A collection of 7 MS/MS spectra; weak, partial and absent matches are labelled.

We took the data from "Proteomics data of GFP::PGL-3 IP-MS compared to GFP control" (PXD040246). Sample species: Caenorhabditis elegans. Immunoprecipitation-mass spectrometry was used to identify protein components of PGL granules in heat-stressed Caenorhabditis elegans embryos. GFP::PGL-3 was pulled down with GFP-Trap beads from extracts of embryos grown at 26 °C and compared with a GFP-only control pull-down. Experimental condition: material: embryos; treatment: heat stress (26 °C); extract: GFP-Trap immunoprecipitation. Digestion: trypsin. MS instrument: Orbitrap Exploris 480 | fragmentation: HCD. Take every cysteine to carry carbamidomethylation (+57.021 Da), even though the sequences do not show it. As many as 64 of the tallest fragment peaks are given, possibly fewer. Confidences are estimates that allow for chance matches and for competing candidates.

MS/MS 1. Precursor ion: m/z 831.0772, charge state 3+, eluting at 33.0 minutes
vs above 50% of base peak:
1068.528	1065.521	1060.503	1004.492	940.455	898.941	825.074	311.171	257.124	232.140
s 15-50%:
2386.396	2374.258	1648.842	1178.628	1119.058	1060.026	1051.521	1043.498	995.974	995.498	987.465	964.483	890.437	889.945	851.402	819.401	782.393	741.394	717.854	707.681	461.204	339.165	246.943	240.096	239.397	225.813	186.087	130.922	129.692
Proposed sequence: no reliable match

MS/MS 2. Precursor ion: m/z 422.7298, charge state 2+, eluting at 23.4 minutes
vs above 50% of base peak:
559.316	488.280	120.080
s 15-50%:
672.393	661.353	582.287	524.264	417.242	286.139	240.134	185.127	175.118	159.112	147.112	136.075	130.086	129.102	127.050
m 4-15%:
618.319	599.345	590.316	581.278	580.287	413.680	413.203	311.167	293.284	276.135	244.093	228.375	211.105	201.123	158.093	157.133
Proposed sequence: GDLAAIER (0.90)
Ion assignments:
- y1, 175.12
- y3, 417.24
- y4, 488.28
- y5, 559.32
- y6, 672.39
- b3, 286.14
- y1-NH3, 158.09

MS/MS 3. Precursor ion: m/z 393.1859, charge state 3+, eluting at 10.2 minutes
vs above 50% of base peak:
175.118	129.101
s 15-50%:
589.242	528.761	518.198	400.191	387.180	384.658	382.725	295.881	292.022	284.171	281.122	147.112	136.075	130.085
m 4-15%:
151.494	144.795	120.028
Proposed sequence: unassigned

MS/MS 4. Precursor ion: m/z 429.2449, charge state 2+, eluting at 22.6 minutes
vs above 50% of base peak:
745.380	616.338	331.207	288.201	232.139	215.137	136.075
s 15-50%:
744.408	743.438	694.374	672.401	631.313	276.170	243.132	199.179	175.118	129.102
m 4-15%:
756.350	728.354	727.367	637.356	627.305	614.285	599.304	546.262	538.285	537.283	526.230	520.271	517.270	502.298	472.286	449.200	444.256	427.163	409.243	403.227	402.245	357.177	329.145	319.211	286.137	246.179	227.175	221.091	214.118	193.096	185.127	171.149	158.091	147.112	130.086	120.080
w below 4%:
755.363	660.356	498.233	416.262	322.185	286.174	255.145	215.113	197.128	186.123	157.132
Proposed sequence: ILNDGLGR (0.95)
Ion assignments:
- y1, 175.12
- y2, 232.14
- y4, 402.25
- y5, 517.27
- y6, 631.31
- b2, 227.18
- y1-NH3, 158.09
- y2-NH3, 215.11
- y6-NH3, 614.29
- y7-NH3, 727.37
- a2, 199.18
- internal DGL, 286.14

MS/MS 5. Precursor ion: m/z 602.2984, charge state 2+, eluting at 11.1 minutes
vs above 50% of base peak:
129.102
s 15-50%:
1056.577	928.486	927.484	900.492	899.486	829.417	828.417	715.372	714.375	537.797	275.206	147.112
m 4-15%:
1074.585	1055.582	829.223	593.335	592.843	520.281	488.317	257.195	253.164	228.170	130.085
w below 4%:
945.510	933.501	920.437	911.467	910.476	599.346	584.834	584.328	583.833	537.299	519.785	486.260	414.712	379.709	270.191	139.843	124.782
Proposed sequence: no peptide assigned

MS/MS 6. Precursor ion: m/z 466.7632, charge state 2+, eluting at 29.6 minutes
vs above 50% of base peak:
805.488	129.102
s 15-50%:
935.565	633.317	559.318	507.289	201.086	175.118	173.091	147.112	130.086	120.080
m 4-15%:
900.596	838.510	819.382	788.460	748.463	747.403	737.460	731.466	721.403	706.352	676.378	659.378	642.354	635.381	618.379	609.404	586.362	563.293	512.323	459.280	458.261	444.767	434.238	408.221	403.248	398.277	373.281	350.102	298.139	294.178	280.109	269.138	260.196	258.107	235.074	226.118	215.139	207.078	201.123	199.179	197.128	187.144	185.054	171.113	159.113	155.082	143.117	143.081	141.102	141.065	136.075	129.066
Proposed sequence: not identified

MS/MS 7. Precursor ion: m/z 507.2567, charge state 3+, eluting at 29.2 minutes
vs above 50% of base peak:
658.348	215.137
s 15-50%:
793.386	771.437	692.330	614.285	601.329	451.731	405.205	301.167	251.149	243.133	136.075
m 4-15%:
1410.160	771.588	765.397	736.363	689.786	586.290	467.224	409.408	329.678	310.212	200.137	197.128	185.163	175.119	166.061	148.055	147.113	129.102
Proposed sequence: LHSEFITSNCIAK (0.98)
Ion assignments:
- y1, 147.11
- y6, 692.33
- y7, 793.39
- b2, 251.15
- b4, 467.22
- b5, 614.29
- y1-H2O, 129.10
- y2-H2O, 200.14